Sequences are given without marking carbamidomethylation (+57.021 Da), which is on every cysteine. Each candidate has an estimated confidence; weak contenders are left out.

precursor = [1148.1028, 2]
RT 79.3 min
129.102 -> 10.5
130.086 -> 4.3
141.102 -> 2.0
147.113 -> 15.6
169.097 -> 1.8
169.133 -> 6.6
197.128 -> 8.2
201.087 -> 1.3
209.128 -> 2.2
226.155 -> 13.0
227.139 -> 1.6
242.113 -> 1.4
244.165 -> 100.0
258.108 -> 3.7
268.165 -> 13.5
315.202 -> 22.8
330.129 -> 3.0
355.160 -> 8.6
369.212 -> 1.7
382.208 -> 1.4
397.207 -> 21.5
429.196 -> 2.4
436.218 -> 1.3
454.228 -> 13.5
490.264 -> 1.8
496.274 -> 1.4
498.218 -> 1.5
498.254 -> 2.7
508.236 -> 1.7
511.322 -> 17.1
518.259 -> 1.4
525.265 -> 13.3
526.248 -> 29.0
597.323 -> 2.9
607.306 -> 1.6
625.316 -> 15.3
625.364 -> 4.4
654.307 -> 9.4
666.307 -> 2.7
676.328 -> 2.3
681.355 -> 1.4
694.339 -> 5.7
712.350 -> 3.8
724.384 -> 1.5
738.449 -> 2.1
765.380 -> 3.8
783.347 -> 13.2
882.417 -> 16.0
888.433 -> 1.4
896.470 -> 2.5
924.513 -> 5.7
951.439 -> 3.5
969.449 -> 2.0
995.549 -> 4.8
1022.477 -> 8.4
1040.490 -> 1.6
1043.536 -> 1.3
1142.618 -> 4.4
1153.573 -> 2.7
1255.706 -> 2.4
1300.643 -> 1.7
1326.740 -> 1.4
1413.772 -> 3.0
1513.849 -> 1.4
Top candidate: [Carbamyl]-DVPVAEEVSALFAGELNPVAPK, 0.99
Mods: carbamylation on the N-terminus
Chemical formula: C103H163N25O34
Precursor error: +5.1 ppm
Protein's organism: Homo sapiens
Observed mass: 2294.191 Da
Stretches of unproven order: D1-V2, G14-E15, P18-V19
Identified fragments: [(147.113, "y1+ +K"), (244.165, "y2+ +P"), (315.202, "y3+ +A"), (511.322, "y5+ +PV"), (625.364, "y6+ +N"), (738.449, "y7+ +L"), (924.513, "y9+ +GE"), (995.549, "y10+ +A"), (1142.618, "y11+ +F"), (1255.706, "y12+ +L"), (1326.740, "y13+ +A"), (1413.772, "y14+ +S"), (258.108, "b2+ +[Carbamyl]-DV"), (355.160, "b3+ +P"), (454.228, "b4+ +V"), (525.265, "b5+ +A"), (654.307, "b6+ +E"), (783.347, "b7+ +E"), (882.417, "b8+ +V"), (969.449, "b9+ +S"), (1040.490, "b10+ +A"), (1153.573, "b11+ +L"), (1300.643, "b12+ +F"), (129.102, "y1-H2O+"), (130.086, "y1-NH3+"), (226.155, "y2-H2O+"), (227.139, "y2-NH3+"), (436.218, "b4-H2O+"), (951.439, "b9-H2O+"), (1022.477, "b10-H2O+"), (141.102, "int(AP-CO)"), (169.097, "int(AP)"), (169.133, "int(VP-CO)"), (197.128, "int(VP)"), (201.087, "int(AE)"), (268.165, "int(PVA)"), (330.129, "int(AEE)"), (382.208, "int(NPVA)"), (397.207, "int(PVAE)"), (429.196, "int(VAEE)"), (526.248, "int(PVAEE)"), (625.316, "int(PVAEEV)")]

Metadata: Sample source (organism): Homo sapiens. The sample: clinical group: histologically normal; time: fetal; material: testis; extract: basic reversed-phase peptide fractionation; method: basic reversed-phase fractionation, LTQ Orbitrap Elite; fraction: 28. Protease used: trypsin. The spectra were recorded with HCD fragmentation.